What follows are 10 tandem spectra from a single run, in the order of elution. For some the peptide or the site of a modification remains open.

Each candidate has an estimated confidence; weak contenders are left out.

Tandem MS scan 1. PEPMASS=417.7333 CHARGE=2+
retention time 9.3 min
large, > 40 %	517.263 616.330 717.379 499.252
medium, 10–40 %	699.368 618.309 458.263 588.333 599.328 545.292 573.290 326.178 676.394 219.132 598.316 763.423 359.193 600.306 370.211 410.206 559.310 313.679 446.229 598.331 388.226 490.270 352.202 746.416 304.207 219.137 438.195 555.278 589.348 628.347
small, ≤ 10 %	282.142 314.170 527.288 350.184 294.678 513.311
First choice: ASKTEVTV (high, 99%)
Chemical formula: C35H63N9O14 | Matched intensity: 61% | Protein: Protein shisa-6 (Shisa6, Q3UH99)
Fragment ions: y2 (219.132) | b7-H2O++ (350.184) | b7++ (359.193) | b4-H2O (370.211) | b4 (388.226) | int SKTE (446.229) | int KTEV (458.263) | b5-H2O (499.252) | b5 (517.263) | a6 (588.333) | b6-H2O (598.316) | b6 (616.330) | y6 (676.394) | b7-H2O (699.368) | b7 (717.379) | y7 (763.423)

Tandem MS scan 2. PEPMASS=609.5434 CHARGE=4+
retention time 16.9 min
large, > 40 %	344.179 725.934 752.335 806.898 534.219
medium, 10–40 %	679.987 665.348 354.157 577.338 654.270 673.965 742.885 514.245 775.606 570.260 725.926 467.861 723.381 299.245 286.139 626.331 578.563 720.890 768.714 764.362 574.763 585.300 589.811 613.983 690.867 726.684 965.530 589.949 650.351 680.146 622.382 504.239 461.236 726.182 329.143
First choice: SEHNGQVAEDAVSRPKDDGVPEV (low, 60%)
Fragment ions: int DAV (286.139) | y3 (344.179) | b10++ (534.219) | b13-NH3++ (654.270) | b7 (752.335) | y15++ (806.898)

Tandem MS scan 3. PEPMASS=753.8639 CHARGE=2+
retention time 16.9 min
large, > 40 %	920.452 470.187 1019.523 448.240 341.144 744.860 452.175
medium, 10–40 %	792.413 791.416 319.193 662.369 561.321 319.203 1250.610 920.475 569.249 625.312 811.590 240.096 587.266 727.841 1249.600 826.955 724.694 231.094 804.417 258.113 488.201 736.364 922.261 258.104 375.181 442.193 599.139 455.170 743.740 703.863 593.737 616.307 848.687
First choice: EQTEVEETIEATK (high, 99%)
Chemical formula: C62H103N15O28 | Matched intensity: 65% | Protein: Neurofilament light polypeptide (Nefl, P08551)
Fragment ions: b2-H2O (240.096) | b2 (258.113) | y3 (319.193) | b3-H2O (341.144) | y4 (448.240) | b4-H2O (470.187) | b4 (488.201) | y5 (561.321) | b5-H2O (569.249) | b5 (587.266) | y11-H2O++ (616.307) | y11++ (625.312) | y6 (662.369) | prec-H2O++ (744.860) | y7 (791.416) | y8 (920.452) | y9 (1019.523) | y11 (1249.600) | y11 isotope (1250.610)

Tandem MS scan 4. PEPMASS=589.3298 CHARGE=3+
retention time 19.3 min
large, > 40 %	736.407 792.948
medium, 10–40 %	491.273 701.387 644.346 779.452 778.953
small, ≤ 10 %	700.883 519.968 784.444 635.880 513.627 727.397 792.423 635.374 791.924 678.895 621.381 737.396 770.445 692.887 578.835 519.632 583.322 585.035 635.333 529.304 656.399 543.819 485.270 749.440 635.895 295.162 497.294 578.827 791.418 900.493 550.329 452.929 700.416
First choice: ALMQKARKTAGLSDLY (fairly high, 90%)
Chemical formula: C77H132N22O23S | Matched intensity: 56% | Protein: Tumor susceptibility gene 101 protein (Tsg101, Q61187)
Fragment ions: y2 (295.162) | b10++ (550.329) | b11++ (578.835) | prec-H2O+++ (583.322) | b12++ (635.374) | b12++ isotope (635.880) | b13++ (678.895) | b14-H2O++ (727.397) | b14++ (736.407) | b15-NH3++ (784.444) | y14++ (791.418) | b15++ (792.948)

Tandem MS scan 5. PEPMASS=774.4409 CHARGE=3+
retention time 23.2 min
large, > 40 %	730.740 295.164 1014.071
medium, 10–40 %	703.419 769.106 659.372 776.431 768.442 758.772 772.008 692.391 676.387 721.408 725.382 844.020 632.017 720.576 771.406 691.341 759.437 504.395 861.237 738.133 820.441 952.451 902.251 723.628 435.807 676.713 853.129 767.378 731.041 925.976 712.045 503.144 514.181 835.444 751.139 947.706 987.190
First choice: [Acetyl]-GDKGTRVFKKASPNGKLTVYL (low, 60%)
Fragment ions: y2 (295.164) | b12++ (659.372) | prec-H2O+++ (768.442) | b19++ (1014.071)

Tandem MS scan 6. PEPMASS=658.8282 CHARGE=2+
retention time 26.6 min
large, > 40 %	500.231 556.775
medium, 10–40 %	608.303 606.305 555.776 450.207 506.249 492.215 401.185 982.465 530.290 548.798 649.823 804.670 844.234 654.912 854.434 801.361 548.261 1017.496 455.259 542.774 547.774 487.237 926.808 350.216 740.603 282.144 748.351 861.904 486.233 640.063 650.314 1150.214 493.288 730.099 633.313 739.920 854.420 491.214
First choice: TPTYGDLNHLVS (high, 99%)
Chemical formula: C58H89N15O20 | Matched intensity: 49%
Fragment ions: b3-H2O (282.144) | int HLV (350.216) | y4 (455.259) | b9++ (500.231) | b10-H2O++ (547.774) | b10-NH3++ (548.261) | b10++ (556.775) | b11++ (606.305) | y11++ (608.303) | prec-H2O++ (649.823) | prec-NH3++ (650.314) | b7 (748.351) | y8 (854.434) | y9 (1017.496)

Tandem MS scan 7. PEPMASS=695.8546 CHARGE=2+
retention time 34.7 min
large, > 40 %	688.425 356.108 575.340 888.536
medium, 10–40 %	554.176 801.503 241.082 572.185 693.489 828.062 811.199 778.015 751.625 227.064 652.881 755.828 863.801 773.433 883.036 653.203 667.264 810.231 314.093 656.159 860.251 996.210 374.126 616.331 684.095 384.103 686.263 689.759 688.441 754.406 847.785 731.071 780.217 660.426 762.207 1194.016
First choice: EEDESILDTVIK (fairly high, 90%)
Chemical formula: C59H99N13O25 | Matched intensity: 38% | Protein: Complexin-1 (Cplx1, P63040)
Fragment ions: b2-H2O (241.082) | b3-H2O (356.108) | b3 (374.126) | b5-H2O (572.185) | y5 (575.340) | y6 (688.425) | y7 (801.503) | y8 (888.536)

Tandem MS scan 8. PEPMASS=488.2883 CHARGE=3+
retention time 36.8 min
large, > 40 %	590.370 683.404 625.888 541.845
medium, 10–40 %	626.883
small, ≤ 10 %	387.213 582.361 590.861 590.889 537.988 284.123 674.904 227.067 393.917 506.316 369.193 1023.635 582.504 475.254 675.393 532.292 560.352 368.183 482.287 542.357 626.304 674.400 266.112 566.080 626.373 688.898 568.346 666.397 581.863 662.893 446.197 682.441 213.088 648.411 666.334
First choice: PDAPAAQLARALLR (fairly high, 90%)
Chemical formula: C64H111N21O18 | Matched intensity: 72% | Protein: ProSAAS (Pcsk1n, Q9QXV0)
Fragment ions: b2 (213.088) | b3-H2O (266.112) | b3 (284.123) | y11+++ (393.917) | prec-H2O+++ (482.287) | y9++ (506.316) | y10++ (541.845) | y11-NH3++ (581.863) | y11++ (590.370) | y12++ (625.888) | y13-H2O++ (674.400) | y13-H2O++ isotope (674.904) | y6-NH3 (682.441) | y13++ (683.404)

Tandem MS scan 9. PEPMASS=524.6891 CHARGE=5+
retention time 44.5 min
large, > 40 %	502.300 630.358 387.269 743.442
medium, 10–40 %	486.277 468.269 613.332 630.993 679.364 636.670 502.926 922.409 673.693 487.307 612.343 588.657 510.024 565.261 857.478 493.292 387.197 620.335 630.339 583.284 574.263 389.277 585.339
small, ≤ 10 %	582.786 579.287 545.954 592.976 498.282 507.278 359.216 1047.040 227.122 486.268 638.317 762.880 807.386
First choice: [Acetyl]-ALKMVKGSIDRMFDKNLQDLVR (fairly high, 90%)
Chemical formula: C114H195N33O33S2 | Matched intensity: 59% | Protein: AP-3 complex subunit delta-1 (Ap3d1, O54774)
Fragment ions: y3 (387.269) | b4-H2O (468.269) | b4 (486.277) | int KMVK (487.307) | y8++ (493.292) | y4 (502.300) | b13+++ (507.278) | b5 (585.339) | y5-H2O (612.343) | y5-NH3 (613.332) | y5 (630.358) | y6 (743.442) | b8 (857.478)

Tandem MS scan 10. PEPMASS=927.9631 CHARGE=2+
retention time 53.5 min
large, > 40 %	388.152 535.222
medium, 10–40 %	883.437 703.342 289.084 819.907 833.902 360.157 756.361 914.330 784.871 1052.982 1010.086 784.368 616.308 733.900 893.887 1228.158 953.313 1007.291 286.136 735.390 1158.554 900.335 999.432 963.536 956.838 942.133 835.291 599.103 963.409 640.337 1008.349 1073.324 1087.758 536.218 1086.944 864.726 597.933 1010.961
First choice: [Acetyl]-MDVFMKGLSMAKEGVVA (fairly high, 90%)
Chemical formula: C81H135N19O24S3 | Matched intensity: 40% | Protein: Beta-synuclein (Sncb, Q91ZZ3)
Fragment ions: b2 (289.084) | a3 (360.157) | b3 (388.152) | b4 (535.222) | b14++ (784.368) | b14++ isotope (784.871) | b15++ (833.902) | b16++ (883.437)

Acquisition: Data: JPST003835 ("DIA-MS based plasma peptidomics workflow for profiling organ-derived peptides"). Sample source (organism): Mus musculus. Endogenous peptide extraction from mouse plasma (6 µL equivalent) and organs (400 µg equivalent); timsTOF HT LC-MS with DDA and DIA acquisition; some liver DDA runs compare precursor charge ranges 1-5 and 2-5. Experimental condition: material: cerebellum; extract: endogenous peptide extract. Which protease was used? None; the peptides were measured undigested. The instrument used was timsTOF HT.